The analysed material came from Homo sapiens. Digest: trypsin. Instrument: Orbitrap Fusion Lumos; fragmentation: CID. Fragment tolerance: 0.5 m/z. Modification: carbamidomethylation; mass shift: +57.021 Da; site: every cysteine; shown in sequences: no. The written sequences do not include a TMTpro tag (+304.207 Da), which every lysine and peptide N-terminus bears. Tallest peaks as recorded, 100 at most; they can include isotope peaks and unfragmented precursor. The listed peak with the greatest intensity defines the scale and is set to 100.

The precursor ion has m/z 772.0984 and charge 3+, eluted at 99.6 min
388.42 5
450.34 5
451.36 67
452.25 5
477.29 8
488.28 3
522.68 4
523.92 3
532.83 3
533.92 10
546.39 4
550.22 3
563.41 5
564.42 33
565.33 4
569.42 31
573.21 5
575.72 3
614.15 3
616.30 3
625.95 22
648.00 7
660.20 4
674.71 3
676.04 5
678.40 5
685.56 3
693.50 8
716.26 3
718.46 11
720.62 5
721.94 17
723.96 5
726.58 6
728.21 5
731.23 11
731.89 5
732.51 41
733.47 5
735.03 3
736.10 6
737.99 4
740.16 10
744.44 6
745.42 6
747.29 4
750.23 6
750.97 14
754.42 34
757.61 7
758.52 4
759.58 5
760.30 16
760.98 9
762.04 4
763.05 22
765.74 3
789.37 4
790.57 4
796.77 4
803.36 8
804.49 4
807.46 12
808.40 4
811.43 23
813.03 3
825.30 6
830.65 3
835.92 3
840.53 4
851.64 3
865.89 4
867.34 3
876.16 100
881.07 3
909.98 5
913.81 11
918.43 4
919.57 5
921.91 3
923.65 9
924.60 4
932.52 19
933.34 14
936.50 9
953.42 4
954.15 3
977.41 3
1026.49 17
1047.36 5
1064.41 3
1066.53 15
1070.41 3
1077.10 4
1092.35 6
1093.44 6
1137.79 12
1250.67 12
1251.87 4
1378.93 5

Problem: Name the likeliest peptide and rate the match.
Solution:
1) EYENIIALQENELK: secure

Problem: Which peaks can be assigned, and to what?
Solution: y_1 at 451.36; y_1 M+1 at 452.25; b_5++ at 477.29; b_6++ at 533.92; y_2-H2O at 546.39; y_2 at 564.42; y_2 M+1 at 565.33; b_7++ or a_2 at 569.42; b_8++ at 625.95; y_3 at 693.50; y_10++ at 737.99; b_10++ at 754.42; y_4 at 807.46; y_4 M+1 at 808.40; b_11++ at 811.43; b_4 at 840.53; b_12++ at 876.16; b_13-H2O++ at 923.65; y_5 at 936.50; b_5 at 953.42; b_6 at 1066.53; b_8 at 1250.67; b_8 M+1 at 1251.87